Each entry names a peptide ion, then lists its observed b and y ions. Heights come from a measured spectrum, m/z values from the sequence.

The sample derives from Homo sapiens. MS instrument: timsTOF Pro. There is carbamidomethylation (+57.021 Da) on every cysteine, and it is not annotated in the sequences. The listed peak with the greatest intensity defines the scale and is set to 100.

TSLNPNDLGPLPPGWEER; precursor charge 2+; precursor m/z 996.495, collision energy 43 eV
416.214 100 b4
433.204 62 y3
676.305 62 y5
773.358 48 y6
855.421 27 b8
870.410 65 y7
912.442 52 b9
1080.547 64 y9
1122.579 30 b11
1137.569 96 y10
1250.653 87 y11
1479.723 43 y13
1688.828 17 b16

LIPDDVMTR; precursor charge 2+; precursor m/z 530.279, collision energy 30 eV
407.207 15 y3
506.276 26 y4
621.302 78 y5
736.329 49 y6
833.382 100 y7

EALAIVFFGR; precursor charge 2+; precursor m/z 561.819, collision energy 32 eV
201.087 5 b2
232.140 5 y2
314.171 22 b3
379.209 6 y3
385.208 14 b4
498.292 8 b5
526.277 71 y4
625.346 8 y5
738.430 42 y6
809.467 100 y7
922.551 34 y8
993.588 9 y9

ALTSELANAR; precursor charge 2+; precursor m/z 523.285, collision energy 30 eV
246.156 5 y2
286.176 9 b3
360.199 13 y3
431.236 37 y4
502.251 9 b5
544.320 26 y5
615.335 7 b6
673.363 59 y6
760.395 100 y7
800.415 10 b8
861.442 92 y8
871.452 5 b9
974.527 4 y9

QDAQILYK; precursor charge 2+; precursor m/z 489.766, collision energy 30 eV
310.176 68 y2
315.130 100 b3
423.260 38 y3
443.188 37 b4
536.344 45 y4
556.273 53 b5
664.403 56 y5
735.440 70 y6
832.420 55 b7
850.467 51 y7

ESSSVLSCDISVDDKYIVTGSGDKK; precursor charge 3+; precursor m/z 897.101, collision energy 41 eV
304.114 54 b3
490.214 36 b5
591.310 43 y6
603.298 35 b6
690.330 8 b7
692.357 34 y7
791.426 100 y8
806.415 49 y15^2
904.510 30 y9
920.470 45 y17^2
1000.486 36 y18^2
1044.002 69 y19^2
1067.573 40 y10
1100.544 51 y20^2
1150.078 27 y21^2
1150.534 30 b22^2
1193.594 71 y22^2
1237.110 26 y23^2
1280.626 28 y24^2

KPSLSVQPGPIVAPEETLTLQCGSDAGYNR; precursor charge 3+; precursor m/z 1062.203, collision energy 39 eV
289.162 75 y2
426.271 100 b4
509.247 46 y4
580.284 53 y5
612.372 31 b6
637.877 67 b13^2
695.311 54 y6
740.430 58 b7
782.343 58 y7
839.364 75 y8
955.931 38 y17^2
991.450 62 y18^2
999.395 52 y9
1093.607 44 b21^2
1127.453 42 y10
1203.710 38 b12
1274.747 32 b13
1341.585 41 y12
1505.745 66 b29^2

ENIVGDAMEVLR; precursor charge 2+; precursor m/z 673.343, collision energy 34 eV
244.093 48 b2
288.203 42 y2
357.177 39 b3
387.271 24 y3
516.314 44 y4
647.354 52 y5
718.392 49 y6
833.419 31 y7
890.440 100 y8
989.508 67 y9
1102.593 5 y10

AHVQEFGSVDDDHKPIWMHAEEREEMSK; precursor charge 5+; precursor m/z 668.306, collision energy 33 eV
209.103 60 b2
308.172 33 b3
436.230 23 b4
494.228 60 y4
565.273 100 b5
623.271 58 y5
623.280 77 y10^2
688.800 48 y11^2
712.341 33 b6
769.363 59 b7
838.382 51 y13^2
856.395 30 b8
886.908 46 y14^2
908.414 14 y7
1019.485 56 y16^2
1037.457 46 y8
1108.494 59 y9
1245.553 36 y10

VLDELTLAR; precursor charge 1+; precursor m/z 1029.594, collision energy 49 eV
359.240 81 y3
570.313 75 b5
573.372 84 y5
702.414 100 y6
784.445 68 b7

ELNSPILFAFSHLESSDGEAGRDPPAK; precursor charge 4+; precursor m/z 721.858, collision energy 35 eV
315.203 64 y3
412.255 73 y4
499.257 70 y10^2
740.405 68 y7
876.911 56 y17^2
985.964 69 y19^2
997.506 19 y10
1037.492 54 b19^2
1059.498 90 y20^2
1112.533 56 y11
1116.040 75 y21^2
1221.108 60 y23^2
1286.597 100 y13
1415.640 29 y14

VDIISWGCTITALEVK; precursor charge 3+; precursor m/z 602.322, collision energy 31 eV
328.187 64 b3
488.308 81 y4
559.345 47 y5
660.393 15 y6
771.404 60 b7
773.477 96 y7
874.524 100 y8
1091.577 49 y10

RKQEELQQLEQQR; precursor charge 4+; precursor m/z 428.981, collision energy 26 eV
303.178 42 y2
392.719 42 b6^2
431.236 25 y3
456.749 38 b7^2
542.305 50 b4
560.279 100 y4
650.828 41 y10^2
671.347 23 b5
673.363 24 y5
784.431 33 b6
801.421 39 y6
912.490 40 b7

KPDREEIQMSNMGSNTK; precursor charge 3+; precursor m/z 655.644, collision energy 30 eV
498.759 100 b8^2
637.297 64 y6
751.340 55 y7
838.372 47 y8
909.909 83 b16^2
918.914 85 y16^2